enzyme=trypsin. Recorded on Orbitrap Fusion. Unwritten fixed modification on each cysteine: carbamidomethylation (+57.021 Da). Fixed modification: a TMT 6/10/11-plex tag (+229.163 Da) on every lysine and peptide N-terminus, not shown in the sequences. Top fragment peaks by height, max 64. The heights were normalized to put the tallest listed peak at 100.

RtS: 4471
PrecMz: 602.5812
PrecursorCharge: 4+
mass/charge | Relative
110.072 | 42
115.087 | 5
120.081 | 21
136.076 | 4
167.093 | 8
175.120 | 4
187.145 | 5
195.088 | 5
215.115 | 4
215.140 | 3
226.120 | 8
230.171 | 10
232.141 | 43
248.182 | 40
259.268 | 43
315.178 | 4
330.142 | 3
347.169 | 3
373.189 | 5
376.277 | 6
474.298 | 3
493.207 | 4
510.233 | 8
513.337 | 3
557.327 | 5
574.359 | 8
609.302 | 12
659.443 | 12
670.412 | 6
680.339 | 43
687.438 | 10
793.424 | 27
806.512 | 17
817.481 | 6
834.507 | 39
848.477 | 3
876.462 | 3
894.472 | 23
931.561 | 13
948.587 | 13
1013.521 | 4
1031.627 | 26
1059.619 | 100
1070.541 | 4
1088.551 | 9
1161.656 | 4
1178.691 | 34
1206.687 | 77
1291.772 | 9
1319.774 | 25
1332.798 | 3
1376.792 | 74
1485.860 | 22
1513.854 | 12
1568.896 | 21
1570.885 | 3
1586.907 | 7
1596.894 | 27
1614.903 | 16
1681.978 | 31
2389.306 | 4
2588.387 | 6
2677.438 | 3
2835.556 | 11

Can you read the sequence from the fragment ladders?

With m/z 602.5812 and charge 4+, the precursor has a neutral mass of 2406.296 Da.

y series, C-terminal residue first, counted from water plus a proton (19.018):
y1 175.120: +156.102 = R
y2 232.141: +57.021 = G
y3 347.169: +115.028 = D
y4 510.233: +163.064 = Y
y5 609.302: +99.069 = V
y6 680.339: +71.037 = A
y7 793.424: +113.085 = L/I
y8 894.472: +101.048 = T
y10 1088.551: +194.079 = a gap that could be G + H
Spacing between the final y ion and MH+: 1318.75 = a gap that this step does not resolve

b series read N-terminus first; origin at a proton (1.007):
b ion 574.359: +573.352 = a gap that this step does not resolve
b ion 687.438: +113.079 = L/I
b ion 834.507: +147.069 = F
b ion 931.561: +97.054 = P
b ion 1059.619: +128.058 = Q
b ion 1206.687: +147.068 = F
b ion 1319.774: +113.087 = L/I
b ion 1376.792: +57.018 = G
b ion 1513.854: +137.062 = H
b ion 1614.903: +101.049 = T

Sequence with mass gaps: (573.352 Da)LFPQFLGHTLAVYDGR. L = Leu or Ile.

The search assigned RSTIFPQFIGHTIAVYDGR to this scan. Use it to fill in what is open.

The gap of 573.352 is [+229.1629]-RST, calculated 573.344.
Whole peptide: calculated 2406.301 Da, measured 2406.296.

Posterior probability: 0.99
Marked peaks:
y1 175.12
y2 232.14
y3 347.17
y4 510.23
y5 609.30
y6 680.34
y7 793.42
y8 894.47
y10 1088.55
b3 574.36
b4 687.44
b5 834.51
b6 931.56
b7 1059.62
b8 1206.69
b9 1319.77
b10 1376.79
b11 1513.85
b12 1614.90
y2-NH3 215.12
y3-NH3 330.14
y4-NH3 493.21
y8-H2O 876.46
y9-H2O 1013.52
y10-H2O 1070.54
b3-NH3 557.33
b4-NH3 670.41
b5-NH3 817.48
b12-H2O 1596.89
a4 659.44
a5 806.51
a7 1031.63
a8 1178.69
a9 1291.77
a11 1485.86
a12 1586.91
GH-CO internal 167.09
TI-CO internal 187.15
GH internal 195.09
TI internal 215.14
PQ internal 226.12
FPQ internal 373.19
immonium H 110.07
immonium F 120.08
immonium Y 136.08
cleaved tag 230.17